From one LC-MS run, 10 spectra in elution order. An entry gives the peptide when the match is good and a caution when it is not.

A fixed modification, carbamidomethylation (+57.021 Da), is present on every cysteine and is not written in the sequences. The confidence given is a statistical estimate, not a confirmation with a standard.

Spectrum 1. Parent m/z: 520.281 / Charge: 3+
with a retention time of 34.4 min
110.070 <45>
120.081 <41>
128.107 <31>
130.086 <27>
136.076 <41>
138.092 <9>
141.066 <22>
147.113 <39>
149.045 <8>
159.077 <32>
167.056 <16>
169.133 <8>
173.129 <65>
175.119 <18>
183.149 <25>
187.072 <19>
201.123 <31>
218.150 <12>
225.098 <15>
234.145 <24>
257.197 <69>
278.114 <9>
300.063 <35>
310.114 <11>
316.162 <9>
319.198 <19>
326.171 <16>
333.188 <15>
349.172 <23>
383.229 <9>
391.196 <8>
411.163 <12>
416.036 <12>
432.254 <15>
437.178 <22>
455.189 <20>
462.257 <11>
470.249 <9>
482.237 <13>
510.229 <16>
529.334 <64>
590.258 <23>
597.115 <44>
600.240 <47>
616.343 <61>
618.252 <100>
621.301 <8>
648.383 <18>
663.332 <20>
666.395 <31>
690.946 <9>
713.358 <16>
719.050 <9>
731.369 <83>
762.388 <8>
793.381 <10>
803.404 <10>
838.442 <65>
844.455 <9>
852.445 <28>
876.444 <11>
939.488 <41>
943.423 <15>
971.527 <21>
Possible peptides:
1) LKCPAINVNDSVTK 90%
Chemical formula: C66H115N19O22S
Calculated monoisotopic mass: 1557.8185 Da
Matched intensity: 9%
Taxon: Schistosoma mansoni
Peak annotations:
y1-NH3: 130.086
y1: 147.113
b6-H2O 2+: 333.188
b4-NH3: 482.237
y6: 663.332
y7: 762.388
y8: 876.444
y9-H2O: 971.527

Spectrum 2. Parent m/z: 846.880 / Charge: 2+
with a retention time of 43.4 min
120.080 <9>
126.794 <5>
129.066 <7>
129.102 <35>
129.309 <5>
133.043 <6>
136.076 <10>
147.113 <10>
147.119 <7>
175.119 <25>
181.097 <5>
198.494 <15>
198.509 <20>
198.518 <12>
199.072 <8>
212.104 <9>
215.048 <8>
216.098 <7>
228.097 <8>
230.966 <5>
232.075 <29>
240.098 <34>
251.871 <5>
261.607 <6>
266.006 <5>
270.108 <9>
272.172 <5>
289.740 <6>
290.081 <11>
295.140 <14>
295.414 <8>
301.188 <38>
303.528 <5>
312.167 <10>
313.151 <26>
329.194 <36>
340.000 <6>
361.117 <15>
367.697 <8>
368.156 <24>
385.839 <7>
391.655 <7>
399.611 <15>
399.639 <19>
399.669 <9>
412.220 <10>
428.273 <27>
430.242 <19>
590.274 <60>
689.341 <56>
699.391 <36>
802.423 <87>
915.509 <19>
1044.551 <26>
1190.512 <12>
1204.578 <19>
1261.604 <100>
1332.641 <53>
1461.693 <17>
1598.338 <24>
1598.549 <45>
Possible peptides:
1) ACEAGCEILVCTPGR 99%
Chemical formula: C67H113N21O24S3
Calculated monoisotopic mass: 1691.7429 Da
Matched intensity: 50%
Peak annotations:
internal-AG: 129.066
immonium C(cam): 133.043
y1: 175.119
b2: 232.075
internal-CE: 290.081
y3-NH3: 312.167
y3: 329.194
b3: 361.117
y4: 430.242
y5: 590.274
y6: 689.341
y7: 802.423
y8: 915.509
y9: 1044.551
y10: 1204.578
y11: 1261.604
y12: 1332.641
y13: 1461.693

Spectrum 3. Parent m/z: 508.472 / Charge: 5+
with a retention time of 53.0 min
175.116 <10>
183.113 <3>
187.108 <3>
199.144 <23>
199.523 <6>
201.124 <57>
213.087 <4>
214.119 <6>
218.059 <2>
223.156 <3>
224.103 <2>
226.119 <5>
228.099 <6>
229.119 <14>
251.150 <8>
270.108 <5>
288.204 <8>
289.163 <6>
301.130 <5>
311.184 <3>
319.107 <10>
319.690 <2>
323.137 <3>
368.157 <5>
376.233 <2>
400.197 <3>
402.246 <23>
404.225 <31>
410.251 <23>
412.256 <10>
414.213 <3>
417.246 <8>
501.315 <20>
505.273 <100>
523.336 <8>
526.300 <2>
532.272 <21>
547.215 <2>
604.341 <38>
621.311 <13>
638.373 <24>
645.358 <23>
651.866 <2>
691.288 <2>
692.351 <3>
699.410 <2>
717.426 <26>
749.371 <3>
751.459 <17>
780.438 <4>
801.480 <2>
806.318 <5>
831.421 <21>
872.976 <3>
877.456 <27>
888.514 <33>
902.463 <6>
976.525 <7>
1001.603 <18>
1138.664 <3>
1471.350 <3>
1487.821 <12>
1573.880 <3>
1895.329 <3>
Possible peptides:
1) VVVNNGPDGAQSVYHLHLHVLGGR 99%
Chemical formula: C112H176N36O32
Calculated monoisotopic mass: 2537.3251 Da
Matched intensity: 29%
Taxon: Schistosoma mansoni
Peak annotations:
y1: 175.116
b2: 199.144
internal-GPD: 270.108
y3: 289.163
y6 2+: 319.690
y7 2+: 376.233
internal-VYH: 400.197
y4: 402.246
b4: 412.256
internal-YHL: 414.213
y5: 501.315
b5: 526.300
y6: 638.373
y7: 751.459
y8: 888.514
y9: 1001.603
y10: 1138.664
y13: 1487.821

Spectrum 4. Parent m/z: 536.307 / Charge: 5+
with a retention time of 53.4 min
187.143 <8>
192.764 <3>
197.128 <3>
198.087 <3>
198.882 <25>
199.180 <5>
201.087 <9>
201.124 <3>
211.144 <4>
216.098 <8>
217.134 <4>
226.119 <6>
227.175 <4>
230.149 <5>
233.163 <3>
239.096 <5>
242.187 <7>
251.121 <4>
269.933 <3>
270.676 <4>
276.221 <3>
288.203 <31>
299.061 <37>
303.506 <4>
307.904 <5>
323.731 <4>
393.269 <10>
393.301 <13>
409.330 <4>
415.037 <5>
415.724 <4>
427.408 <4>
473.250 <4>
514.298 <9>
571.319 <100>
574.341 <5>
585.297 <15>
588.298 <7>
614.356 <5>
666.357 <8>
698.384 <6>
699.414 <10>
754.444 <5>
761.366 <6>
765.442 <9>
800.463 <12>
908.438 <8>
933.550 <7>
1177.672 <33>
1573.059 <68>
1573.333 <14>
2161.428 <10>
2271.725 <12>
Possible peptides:
1) EAASTLKPFPRPIGIALDTKGPEIR 90%
Chemical formula: C121H201N33O35
Calculated monoisotopic mass: 2676.4963 Da
Matched intensity: 29%
Taxon: Schistosoma mansoni
Peak annotations:
b2: 201.087
y2: 288.203
y4: 514.298
y5: 571.319
y6: 699.414
y7: 800.463

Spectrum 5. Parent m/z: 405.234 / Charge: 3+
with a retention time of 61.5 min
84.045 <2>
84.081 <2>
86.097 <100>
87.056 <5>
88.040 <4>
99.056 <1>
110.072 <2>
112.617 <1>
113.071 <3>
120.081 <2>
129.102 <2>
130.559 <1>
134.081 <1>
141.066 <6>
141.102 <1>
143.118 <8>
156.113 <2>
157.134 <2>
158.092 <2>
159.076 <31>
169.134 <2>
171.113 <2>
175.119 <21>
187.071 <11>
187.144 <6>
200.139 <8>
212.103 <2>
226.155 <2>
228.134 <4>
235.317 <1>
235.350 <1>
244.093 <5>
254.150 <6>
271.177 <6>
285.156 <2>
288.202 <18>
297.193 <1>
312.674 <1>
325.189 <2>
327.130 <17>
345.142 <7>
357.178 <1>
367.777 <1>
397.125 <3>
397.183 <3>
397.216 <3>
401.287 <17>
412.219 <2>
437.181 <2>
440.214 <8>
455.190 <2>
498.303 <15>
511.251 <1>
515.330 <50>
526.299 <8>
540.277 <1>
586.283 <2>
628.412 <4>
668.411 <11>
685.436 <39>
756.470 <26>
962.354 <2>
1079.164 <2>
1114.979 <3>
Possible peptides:
1) DAGTIAGLNILR 99%
Chemical formula: C52H92N16O17
Calculated monoisotopic mass: 1212.6826 Da
Matched intensity: 83%
Taxon: Schistosoma mansoni
Peak annotations:
immonium L/I: 86.097
immonium N: 87.056
a1: 88.040
internal-GL-CO: 143.118
y1-NH3: 158.092
a2: 159.076
internal-GL: 171.113
y1: 175.119
b2: 187.071
internal-LN-CO: 200.139
internal-LN: 228.134
b3: 244.093
y2-NH3: 271.177
internal-GLN: 285.156
y2: 288.202
b4-H2O: 327.130
b4: 345.142
y3: 401.287
b5-H2O: 440.214
y4-NH3: 498.303
b6-H2O: 511.251
y4: 515.330
b7: 586.283
y5: 628.412
y6-NH3: 668.411
y6: 685.436
y7: 756.470

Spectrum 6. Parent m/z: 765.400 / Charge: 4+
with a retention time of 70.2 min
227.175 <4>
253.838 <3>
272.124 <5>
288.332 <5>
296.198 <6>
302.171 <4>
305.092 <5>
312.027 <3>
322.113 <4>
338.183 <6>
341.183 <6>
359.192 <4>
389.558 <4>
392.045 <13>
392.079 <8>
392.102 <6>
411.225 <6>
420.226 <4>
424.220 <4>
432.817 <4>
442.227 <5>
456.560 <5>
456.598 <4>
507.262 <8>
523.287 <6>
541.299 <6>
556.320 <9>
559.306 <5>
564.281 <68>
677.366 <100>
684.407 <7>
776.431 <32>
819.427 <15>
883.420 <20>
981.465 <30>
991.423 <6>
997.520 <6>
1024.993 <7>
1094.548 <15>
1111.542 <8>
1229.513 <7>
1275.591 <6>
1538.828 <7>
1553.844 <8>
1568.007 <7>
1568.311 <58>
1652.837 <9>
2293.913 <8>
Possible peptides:
1) SLTGTVIDSGDGVTHVIPVVDGYVIGSCIK 90%
Chemical formula: C134H220N34O45S
Calculated monoisotopic mass: 3057.5693 Da
Matched intensity: 50%
Taxon: Schistosoma mansoni
Peak annotations:
internal-DGV: 272.124
internal-PVV: 296.198
b3: 302.171
internal-GSC: 305.092
internal-VTH: 338.183
b4-H2O: 341.183
b4: 359.192
internal-PVVD: 411.225
y3: 420.226
b5-H2O: 442.227
y4: 507.262
b6-H2O: 541.299
b6: 559.306
y5: 564.281
y6: 677.366
y7: 776.431
y10: 1111.542
b17: 1652.837

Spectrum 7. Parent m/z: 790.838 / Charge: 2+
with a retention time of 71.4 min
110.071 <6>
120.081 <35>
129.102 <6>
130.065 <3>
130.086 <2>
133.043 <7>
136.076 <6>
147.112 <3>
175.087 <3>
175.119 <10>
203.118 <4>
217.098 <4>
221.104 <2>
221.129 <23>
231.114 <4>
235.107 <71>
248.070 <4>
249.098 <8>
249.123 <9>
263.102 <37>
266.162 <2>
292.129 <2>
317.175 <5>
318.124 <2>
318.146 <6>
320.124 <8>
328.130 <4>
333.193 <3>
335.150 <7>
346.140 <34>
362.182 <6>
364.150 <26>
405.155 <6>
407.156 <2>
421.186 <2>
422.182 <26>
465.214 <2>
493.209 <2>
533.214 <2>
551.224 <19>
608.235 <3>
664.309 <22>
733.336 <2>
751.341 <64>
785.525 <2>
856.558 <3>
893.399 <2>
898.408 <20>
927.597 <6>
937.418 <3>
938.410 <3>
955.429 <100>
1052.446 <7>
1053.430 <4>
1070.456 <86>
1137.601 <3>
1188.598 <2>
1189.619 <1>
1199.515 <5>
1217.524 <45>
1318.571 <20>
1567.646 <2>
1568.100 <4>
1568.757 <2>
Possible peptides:
1) DFTFDGFSLESCR 99%
Chemical formula: C69H97N17O24S
Calculated monoisotopic mass: 1579.6613 Da
Matched intensity: 88%
Peak annotations:
immonium F: 120.081
immonium C(cam): 133.043
y1: 175.119
internal-FT-CO: 221.129
internal-FT-H2O: 231.114
a2: 235.107
internal-SC: 248.070
internal-FT: 249.123
b2: 263.102
internal-GFS: 292.129
y2-NH3: 318.124
internal-FDG: 320.124
y2: 335.150
b3-H2O: 346.140
b3: 364.150
y3-NH3: 405.155
internal-DGFS: 407.156
y3: 422.182
b4-H2O: 493.209
y4-H2O: 533.214
y4: 551.224
b5-H2O: 608.235
y5: 664.309
y6: 751.341
y7: 898.408
y8-H2O: 937.418
y8-NH3: 938.410
y8: 955.429
y9-H2O: 1052.446
y9-NH3: 1053.430
y9: 1070.456
y10-H2O: 1199.515
y10: 1217.524
y11: 1318.571

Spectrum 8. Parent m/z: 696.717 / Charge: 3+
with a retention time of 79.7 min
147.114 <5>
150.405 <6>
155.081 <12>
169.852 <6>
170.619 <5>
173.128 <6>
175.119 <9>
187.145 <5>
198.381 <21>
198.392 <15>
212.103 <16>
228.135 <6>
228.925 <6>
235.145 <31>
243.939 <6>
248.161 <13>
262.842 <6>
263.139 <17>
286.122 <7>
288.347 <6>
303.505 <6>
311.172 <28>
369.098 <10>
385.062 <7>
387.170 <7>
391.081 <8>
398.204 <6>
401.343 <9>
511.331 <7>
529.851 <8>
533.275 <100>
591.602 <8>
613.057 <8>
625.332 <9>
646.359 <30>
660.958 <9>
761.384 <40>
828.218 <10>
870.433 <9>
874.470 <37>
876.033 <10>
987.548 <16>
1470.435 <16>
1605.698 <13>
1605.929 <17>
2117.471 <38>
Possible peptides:
1) VYSPNVLNLTLIDLPGMTK 90%
Chemical formula: C95H158N22O28S
Calculated monoisotopic mass: 2087.1337 Da
Matched intensity: 57%
Peak annotations:
y1: 147.114
internal-PG: 155.081
internal-PN: 212.103
internal-LN: 228.135
a2: 235.145
y2: 248.161
b2: 263.139
internal-PGM: 286.122
internal-PNV: 311.172
internal-PGMT: 387.170
internal-SPNV: 398.204
y5: 533.275
y6: 646.359
y7: 761.384
b8-NH3: 870.433
y8: 874.470
y9: 987.548

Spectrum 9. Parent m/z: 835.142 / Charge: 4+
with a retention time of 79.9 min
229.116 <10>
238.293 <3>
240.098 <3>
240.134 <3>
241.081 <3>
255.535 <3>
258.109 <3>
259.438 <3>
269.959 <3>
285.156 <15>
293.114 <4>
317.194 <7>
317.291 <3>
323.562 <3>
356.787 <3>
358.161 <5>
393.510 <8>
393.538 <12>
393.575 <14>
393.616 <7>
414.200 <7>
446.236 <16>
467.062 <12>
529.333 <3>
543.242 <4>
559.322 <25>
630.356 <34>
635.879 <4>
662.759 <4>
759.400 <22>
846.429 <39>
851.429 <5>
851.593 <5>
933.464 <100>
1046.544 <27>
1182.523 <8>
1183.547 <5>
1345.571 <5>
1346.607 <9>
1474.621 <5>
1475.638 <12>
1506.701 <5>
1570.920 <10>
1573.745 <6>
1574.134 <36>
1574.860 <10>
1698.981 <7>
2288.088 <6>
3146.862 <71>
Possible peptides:
1) ANVEEFPLCVHMISDEYEQLSSEALEAAR 90%
Chemical formula: C143H221N37O51S2
Calculated monoisotopic mass: 3336.5279 Da
Matched intensity: 51%
Peak annotations:
internal-EQ-H2O: 240.098
internal-EQ: 258.109
b3: 285.156
internal-EY: 293.114
y3: 317.194
internal-VEE: 358.161
b4: 414.200
y4: 446.236
b5: 543.242
y5: 559.322
y6: 630.356
y7: 759.400
y8: 846.429
y9: 933.464
y10: 1046.544

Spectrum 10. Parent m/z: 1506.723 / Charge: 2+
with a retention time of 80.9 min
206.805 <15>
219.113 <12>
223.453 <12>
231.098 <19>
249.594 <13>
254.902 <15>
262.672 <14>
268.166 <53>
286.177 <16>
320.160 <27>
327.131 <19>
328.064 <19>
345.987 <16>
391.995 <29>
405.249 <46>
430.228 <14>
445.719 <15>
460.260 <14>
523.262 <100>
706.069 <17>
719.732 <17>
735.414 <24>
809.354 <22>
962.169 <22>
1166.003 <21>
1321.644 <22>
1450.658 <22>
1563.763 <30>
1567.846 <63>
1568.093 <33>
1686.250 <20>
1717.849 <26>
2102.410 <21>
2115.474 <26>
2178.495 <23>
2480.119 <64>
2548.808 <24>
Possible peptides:
1) ITAFVPNDGCLNFIEENDEVLVSGFGR 60%
Peak annotations:
b3-H2O: 268.166
b3: 286.177
internal-TAF: 320.160
internal-PND: 327.131
y5: 523.262
y7: 735.414
y12: 1321.644
y14: 1563.763

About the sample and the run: The sample comes from Schistosoma mansoni. Sample details: material: esophageal fragment; time: adult, 45 days after mouse infection. Protein digestion was performed with trypsin.